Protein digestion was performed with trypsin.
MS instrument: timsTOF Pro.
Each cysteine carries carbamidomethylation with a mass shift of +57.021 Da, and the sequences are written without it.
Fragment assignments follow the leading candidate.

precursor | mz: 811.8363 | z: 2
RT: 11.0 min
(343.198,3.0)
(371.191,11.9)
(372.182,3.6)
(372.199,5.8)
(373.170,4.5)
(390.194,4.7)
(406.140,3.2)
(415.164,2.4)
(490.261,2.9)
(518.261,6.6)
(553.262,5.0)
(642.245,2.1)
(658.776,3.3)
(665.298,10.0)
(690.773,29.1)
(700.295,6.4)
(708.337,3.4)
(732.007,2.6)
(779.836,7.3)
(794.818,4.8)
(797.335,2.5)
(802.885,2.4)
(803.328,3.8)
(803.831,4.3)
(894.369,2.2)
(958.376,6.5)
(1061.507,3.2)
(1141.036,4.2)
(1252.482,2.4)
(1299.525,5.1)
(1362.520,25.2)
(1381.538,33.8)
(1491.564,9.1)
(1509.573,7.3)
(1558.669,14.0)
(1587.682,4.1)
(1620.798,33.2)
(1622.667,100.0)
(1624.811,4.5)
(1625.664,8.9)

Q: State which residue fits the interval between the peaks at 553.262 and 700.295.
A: Measured gap 147.033 versus residue mass 147.035: a match to methionine (M) with oxidation.

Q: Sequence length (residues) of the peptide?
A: Number of residues: 12.

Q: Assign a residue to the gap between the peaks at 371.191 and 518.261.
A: Delta = 147.070; match: phenylalanine (F) (residue mass 147.068).

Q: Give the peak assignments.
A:
390.194,y3 +QDK
553.262,y4 +Y
700.295,y5 +M[Oxidation]
958.376,y7 +EE
1252.482,y9 +FM[Oxidation]
690.773,y10++ +Q
1509.573,y11 +E
371.191,b3 +IEQ
518.261,b4 +F
665.298,b5 +M[Oxidation]
372.182,y3-H2O
373.170,y3-NH3
1362.520,y10-H2O
658.776,y10-CH4SO++
1491.564,y11-H2O
343.198,a3
490.261,a4
779.836,parent-CH4SO++
803.328,parent-NH3++
1622.667,parent
803.831,parent-NH3++ isotope

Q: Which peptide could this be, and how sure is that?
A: IEQFM[Oxidation]EEM[Oxidation]YQDK [almost certain]

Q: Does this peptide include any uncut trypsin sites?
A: No site was missed.

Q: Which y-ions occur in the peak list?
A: y3, y4, y5, y7, y9, y10 and y11.

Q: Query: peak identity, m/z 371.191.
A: m/z: 371.191 | Ion: b3 | Description: the first 3 residues (IEQ), charge 1+

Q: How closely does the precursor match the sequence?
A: The computed m/z is 811.8393; the error is therefore -3.7 ppm.